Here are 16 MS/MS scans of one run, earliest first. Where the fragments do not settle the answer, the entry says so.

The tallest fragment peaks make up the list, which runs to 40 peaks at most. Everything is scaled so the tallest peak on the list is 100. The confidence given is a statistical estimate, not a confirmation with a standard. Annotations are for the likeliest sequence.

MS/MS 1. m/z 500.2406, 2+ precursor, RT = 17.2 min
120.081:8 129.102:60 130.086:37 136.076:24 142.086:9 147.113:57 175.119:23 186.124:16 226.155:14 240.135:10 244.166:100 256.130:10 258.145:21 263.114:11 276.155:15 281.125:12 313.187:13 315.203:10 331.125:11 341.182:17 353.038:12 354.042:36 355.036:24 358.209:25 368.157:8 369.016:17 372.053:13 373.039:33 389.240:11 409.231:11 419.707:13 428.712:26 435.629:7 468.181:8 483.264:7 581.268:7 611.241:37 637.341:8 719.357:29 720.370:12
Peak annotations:
- y1-H2O, 129.102
- y1-NH3, 130.086
- y1, 147.113
- y2-H2O, 258.145
- b2-H2O, 263.114
- y2, 276.155
- b2, 281.125
- int SQD, 331.125
- b3, 368.157
- y3, 389.240
- y7-H2O 2+, 419.707
- y7 2+, 428.712
- int HSQD, 468.181
- b5, 611.241
- y6, 719.357
Candidate peptides:
1. (ac)-THSQDIEK | 90%
Chemical formula: C41H66N12O17
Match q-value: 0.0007
Organism: Homo sapiens
Order not shown by the fragments: Q4-D5

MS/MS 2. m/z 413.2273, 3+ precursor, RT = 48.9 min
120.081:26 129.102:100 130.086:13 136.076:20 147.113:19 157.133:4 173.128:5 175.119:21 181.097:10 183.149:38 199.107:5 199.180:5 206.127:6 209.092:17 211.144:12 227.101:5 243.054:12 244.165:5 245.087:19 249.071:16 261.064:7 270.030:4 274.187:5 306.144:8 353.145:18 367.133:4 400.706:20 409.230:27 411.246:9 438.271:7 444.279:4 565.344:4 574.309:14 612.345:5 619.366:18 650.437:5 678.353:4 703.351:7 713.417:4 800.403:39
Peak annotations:
- immonium Y, 136.076
- y1, 175.119
- y3 2+, 206.127
- y2, 274.187
- y6 2+, 400.706
- y3, 411.246
- b4, 438.271
- y4, 574.309
- y5, 703.351
- y6, 800.403
Candidate peptides:
1. (ac)-GKPLPEYHVR | 80%

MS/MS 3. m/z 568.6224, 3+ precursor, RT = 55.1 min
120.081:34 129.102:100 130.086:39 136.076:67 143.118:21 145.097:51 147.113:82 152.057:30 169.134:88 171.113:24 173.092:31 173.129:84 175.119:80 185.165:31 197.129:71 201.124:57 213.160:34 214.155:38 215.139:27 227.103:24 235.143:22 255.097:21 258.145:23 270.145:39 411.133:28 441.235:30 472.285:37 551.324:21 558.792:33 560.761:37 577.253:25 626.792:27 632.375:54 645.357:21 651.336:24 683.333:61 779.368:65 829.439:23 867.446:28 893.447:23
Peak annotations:
- y1, 175.119
- y9 2+, 577.253
- y10 2+, 626.792
- y11-CH4SO 2+, 651.336
- y11 2+, 683.333
Candidate peptides:
1. AAPVLVIEADHHM(ox)ER | 70%

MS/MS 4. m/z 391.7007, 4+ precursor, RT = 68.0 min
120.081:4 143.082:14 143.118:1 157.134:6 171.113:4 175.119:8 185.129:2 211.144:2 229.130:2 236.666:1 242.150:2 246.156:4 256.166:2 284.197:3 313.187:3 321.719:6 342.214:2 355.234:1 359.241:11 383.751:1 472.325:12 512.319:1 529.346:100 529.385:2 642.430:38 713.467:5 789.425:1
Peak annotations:
- immonium F, 120.081
- y6, 789.425
Candidate peptides:
1. MLFM(ox)VHPEYRPK | 20%
2. M(ox)LFMVHPEYRPK | 10%
The site of the modification is ambiguous.

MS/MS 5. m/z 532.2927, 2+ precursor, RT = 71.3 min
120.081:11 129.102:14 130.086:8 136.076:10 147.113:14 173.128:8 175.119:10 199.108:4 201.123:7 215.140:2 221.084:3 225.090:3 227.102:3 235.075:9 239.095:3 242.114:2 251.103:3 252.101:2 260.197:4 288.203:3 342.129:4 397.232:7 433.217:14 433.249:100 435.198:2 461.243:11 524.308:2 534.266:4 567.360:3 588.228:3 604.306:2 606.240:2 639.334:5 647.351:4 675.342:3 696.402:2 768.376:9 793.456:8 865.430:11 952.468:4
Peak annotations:
- y1-H2O, 129.102
- y1-NH3, 130.086
- y1, 147.113
- y2, 260.197
- y7 2+, 397.232
- y5, 567.360
- y6, 696.402
- y7, 793.456
Candidate peptides:
1. (ac)-DLPEHAVLK | 40%

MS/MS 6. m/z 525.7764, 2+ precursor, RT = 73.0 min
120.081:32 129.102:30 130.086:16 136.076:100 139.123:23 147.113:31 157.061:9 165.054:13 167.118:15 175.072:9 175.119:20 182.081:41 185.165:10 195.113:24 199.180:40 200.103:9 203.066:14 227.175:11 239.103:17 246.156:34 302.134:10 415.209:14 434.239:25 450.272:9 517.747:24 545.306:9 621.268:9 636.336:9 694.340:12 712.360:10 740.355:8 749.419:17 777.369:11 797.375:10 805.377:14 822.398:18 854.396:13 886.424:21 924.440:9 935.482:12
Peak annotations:
- y1-H2O, 129.102
- y1-NH3, 130.086
- y1, 147.113
- a2, 175.072
- b2, 203.066
- b3, 302.134
- y3, 434.239
- y5, 636.336
- y6, 749.419
- b8-H2O, 886.424
Candidate peptides:
1. SDVLTTPW(kyn)K | 90%
Chemical formula: C47H75N11O16
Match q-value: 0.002
Organism: Homo sapiens
Order not shown by the fragments: S1-D2, P7-W8

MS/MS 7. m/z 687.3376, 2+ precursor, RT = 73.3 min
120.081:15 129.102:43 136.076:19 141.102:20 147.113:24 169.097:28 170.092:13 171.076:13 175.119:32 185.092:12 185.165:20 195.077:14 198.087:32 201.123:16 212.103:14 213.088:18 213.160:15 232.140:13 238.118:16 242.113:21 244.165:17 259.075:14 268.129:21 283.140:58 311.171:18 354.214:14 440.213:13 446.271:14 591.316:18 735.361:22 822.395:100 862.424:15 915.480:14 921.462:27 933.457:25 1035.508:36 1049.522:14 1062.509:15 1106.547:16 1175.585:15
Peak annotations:
- b2, 171.076
- y1, 175.119
- y2, 232.140
- b3, 268.129
- int PAN, 283.140
- y4, 446.271
- y7, 735.361
- y8, 822.395
- y9, 921.462
- y10, 1035.508
- y11, 1106.547
Candidate peptides:
1. (ac)-GAPANVSSSDLTGR | 85%
Chemical formula: C55H92N18O23
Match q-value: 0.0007
Organism: Homo sapiens
Order not shown by the fragments: G1-A2, S8-D10, L11-T12

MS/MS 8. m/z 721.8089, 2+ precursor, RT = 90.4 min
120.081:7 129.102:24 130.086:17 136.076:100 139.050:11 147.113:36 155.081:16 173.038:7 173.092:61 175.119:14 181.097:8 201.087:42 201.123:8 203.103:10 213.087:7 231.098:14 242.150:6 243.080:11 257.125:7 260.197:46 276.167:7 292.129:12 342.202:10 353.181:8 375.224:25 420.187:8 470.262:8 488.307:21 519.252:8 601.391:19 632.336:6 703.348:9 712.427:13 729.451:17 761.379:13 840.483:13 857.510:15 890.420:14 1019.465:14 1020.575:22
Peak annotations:
- immonium Y, 136.076
- y1, 175.119
- b2-H2O, 243.080
- y2, 276.167
- y4, 519.252
- y5, 632.336
- y6, 761.379
- y7, 890.420
- y8, 1019.465
Candidate peptides:
1. (ac)-SMYEEEINETR | 90%
Chemical formula: C59H91N15O25S
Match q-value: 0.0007
Organism: Homo sapiens
Order not shown by the fragments: S1-Y3, N8-E9

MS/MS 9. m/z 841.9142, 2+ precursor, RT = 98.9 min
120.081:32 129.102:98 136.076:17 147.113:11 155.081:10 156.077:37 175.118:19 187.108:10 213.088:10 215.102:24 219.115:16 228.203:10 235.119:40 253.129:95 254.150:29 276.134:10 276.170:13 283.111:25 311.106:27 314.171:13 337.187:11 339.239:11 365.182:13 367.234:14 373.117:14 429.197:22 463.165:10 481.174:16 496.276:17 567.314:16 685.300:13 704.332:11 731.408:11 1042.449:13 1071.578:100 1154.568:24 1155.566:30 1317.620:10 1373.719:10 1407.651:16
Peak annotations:
- immonium F, 120.081
- y1, 156.077
- y2-H2O, 235.119
- y2, 253.129
- b2, 276.170
- int PDC(cam), 373.117
- int PDC(cam)VNV, 685.300
- y12 2+, 704.332
- b11, 1317.620
- y12, 1407.651
Candidate peptides:
1. FKPDC(cam)VNVEEVLPH | 80%

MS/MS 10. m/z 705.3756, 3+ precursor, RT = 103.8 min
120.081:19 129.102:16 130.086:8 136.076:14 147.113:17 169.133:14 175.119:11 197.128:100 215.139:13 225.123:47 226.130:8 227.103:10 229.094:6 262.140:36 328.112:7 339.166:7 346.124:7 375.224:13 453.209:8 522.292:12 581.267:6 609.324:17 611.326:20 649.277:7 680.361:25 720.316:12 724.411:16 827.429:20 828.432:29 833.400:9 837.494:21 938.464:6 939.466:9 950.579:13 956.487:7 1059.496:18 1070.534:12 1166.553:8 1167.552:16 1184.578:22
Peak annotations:
- immonium F, 120.081
- y1, 175.119
- y5, 649.277
- y6, 720.316
- y7, 833.400
- y9, 1059.496
Candidate peptides:
1. KVLAPQISFAPEIASEEER | 90%
Chemical formula: C94H152N24O31
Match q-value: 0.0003
Organism: Homo sapiens
Order not shown by the fragments: K1-A10, P11-E12, S15-E18

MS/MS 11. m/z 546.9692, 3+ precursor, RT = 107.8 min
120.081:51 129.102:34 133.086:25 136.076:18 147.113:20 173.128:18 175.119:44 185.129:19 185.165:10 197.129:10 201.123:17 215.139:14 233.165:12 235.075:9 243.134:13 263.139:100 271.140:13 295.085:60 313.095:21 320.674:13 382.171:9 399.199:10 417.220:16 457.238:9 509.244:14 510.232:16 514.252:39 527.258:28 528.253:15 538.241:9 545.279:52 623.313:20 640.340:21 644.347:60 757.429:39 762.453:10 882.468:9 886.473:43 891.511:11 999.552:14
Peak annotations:
- y1, 175.119
- int LE-CO, 215.139
- int LE, 243.134
- b3, 271.140
- b4-NH3, 382.171
- b4, 399.199
- y3, 417.220
- b5-H2O, 509.244
- b5-NH3, 510.232
- b5, 527.258
- y4-NH3, 528.253
- y4, 545.279
- b6-NH3, 623.313
- b6, 640.340
- y5, 644.347
- y6, 757.429
- b8, 882.468
- y7, 886.473
- y8, 999.552
Candidate peptides:
1. QAAQQLLEIVQNQR | 99%
Chemical formula: C69H119N23O23
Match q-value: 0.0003
Organism: Homo sapiens
Order not shown by the fragments: Q1-A3, N12-Q13

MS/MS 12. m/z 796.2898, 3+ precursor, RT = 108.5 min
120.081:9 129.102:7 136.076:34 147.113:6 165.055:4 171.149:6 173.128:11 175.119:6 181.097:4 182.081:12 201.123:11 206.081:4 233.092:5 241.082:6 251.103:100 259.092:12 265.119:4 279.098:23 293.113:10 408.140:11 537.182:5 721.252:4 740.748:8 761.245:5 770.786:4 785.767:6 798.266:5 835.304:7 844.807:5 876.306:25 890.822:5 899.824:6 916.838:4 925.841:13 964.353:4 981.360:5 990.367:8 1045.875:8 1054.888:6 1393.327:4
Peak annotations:
- immonium Y, 136.076
- y1, 182.081
- int EE-H2O, 241.082
- a2, 251.103
- int EE, 259.092
- b2, 279.098
- y2-H2O, 293.113
- b3, 408.140
- b4, 537.182
Candidate peptides:
1. DYEEVGVDSVEGEGEEEGEEY with a calcium ion in place of two protons (+37.947 Da); the site is not settled | 40%

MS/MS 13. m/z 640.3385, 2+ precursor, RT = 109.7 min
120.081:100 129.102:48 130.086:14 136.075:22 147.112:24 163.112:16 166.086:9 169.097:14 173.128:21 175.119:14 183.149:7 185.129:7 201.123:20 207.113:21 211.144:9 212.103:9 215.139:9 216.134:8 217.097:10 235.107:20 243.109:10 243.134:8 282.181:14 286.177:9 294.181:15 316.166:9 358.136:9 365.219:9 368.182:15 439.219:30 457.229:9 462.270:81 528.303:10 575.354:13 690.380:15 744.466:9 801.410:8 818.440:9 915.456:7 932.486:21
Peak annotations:
- immonium F, 120.081
- y1-H2O, 129.102
- y1-NH3, 130.086
- y1, 147.112
- int PA, 169.097
- int SL-CO, 173.128
- int IP-CO, 183.149
- int SL, 201.123
- a2, 207.113
- int IP, 211.144
- b2-H2O, 217.097
- b2, 235.107
- int NQ, 243.109
- int IPA, 282.181
- y2, 294.181
- int PAF, 316.166
- int NQD, 358.136
- y3, 365.219
- y4, 462.270
- y5, 575.354
- y6, 690.380
- y7-NH3, 801.410
- y7, 818.440
- b8, 915.456
- y8, 932.486
Candidate peptides:
1. FSLNQDIPAFK | 99%
Chemical formula: C60H90N14O17
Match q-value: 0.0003
Organism: Homo sapiens
Order not shown by the fragments: F1-S2

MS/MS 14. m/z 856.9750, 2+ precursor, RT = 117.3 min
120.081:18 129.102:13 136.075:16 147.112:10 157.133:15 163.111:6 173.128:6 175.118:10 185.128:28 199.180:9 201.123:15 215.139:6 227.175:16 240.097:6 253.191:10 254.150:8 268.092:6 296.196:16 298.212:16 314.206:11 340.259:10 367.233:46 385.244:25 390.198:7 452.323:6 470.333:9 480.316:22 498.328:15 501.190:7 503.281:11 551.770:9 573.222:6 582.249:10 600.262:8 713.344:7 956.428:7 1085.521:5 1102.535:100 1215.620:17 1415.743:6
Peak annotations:
- y1-H2O, 129.102
- y1, 147.112
- a2, 157.133
- int LS-CO, 173.128
- b2, 185.128
- int LL-CO, 199.180
- int LS, 201.123
- int LL, 227.175
- int LLS-H2O, 296.196
- b3, 298.212
- int LLS, 314.206
- b4-H2O, 367.233
- b4, 385.244
- y3, 390.198
- a5, 470.333
- b5-H2O, 480.316
- b5, 498.328
- int PSDNS, 501.190
- y4, 503.281
- y10 2+, 551.770
- int PSDNSV, 600.262
- y10, 1102.535
- y11, 1215.620
- y13, 1415.743
Candidate peptides:
1. ALLSLLPSDNSVIQDK | 99%
Chemical formula: C75H129N19O26
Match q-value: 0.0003
Organism: Homo sapiens
Order not shown by the fragments: A1-L2, P7-V12, Q14-D15

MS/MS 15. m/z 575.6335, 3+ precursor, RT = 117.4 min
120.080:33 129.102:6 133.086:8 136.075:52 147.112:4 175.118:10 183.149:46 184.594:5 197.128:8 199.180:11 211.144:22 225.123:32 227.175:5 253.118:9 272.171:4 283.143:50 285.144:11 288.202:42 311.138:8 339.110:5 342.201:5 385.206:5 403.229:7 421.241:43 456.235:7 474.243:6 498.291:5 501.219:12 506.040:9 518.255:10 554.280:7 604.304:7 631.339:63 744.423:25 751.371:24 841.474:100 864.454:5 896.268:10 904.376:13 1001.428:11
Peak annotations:
- y1, 175.118
- a2, 199.180
- b2, 227.175
- y2, 272.171
- b3, 342.201
- y3-H2O, 456.235
- y3, 474.243
- y8 2+, 501.219
- y7, 904.376
- y8, 1001.428
Candidate peptides:
1. ILDVIGLPGEEDW(ox)PR | 40%

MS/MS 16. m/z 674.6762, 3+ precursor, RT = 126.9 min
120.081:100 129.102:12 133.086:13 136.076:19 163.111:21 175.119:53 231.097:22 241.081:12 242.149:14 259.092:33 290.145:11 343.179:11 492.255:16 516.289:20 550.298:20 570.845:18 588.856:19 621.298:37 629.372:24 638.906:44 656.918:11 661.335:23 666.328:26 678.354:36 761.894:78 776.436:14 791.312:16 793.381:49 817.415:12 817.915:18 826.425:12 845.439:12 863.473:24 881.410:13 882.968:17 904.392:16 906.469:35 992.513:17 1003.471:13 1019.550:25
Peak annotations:
- immonium F, 120.081
- y1, 175.119
- a2, 231.097
- b2-H2O, 241.081
- int IQ, 242.149
- b2, 259.092
- y2, 290.145
- y4, 550.298
- y5-NH3, 661.335
- y5, 678.354
- y13 2+, 761.894
- b7, 791.312
- y6, 793.381
- y14-NH3 2+, 817.415
- y14-NH3 2+ iso1, 817.915
- b8, 904.392
- y7, 906.469
- b9, 1003.471
- y8, 1019.550
Candidate peptides:
1. EEIQPGDIVIIDQFIDR and a sodium ion in place of a proton (+21.982 Da), position not fixed by the fragments | 90%
Organism: Homo sapiens

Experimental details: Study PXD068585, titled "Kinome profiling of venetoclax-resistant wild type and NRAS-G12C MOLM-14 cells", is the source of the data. The sample derives from Homo sapiens. The study asks how acute myeloid leukemia cells become resistant to venetoclax and gilteritinib, with RAS pathway stimulation as the suspected cause. Kinome profiling by multiplexed kinase inhibitor bead enrichment compared MOLM-14 cells with wild type or G12C-mutant NRAS, either treatment-naive or venetoclax resistant. Sample details: strain: MOLM-14; material: cells; genotype: NRAS G12C; extract: multiplexed kinase inhibitor bead enrichment. Digestion: trypsin. These are HCD spectra acquired on Q Exactive HF.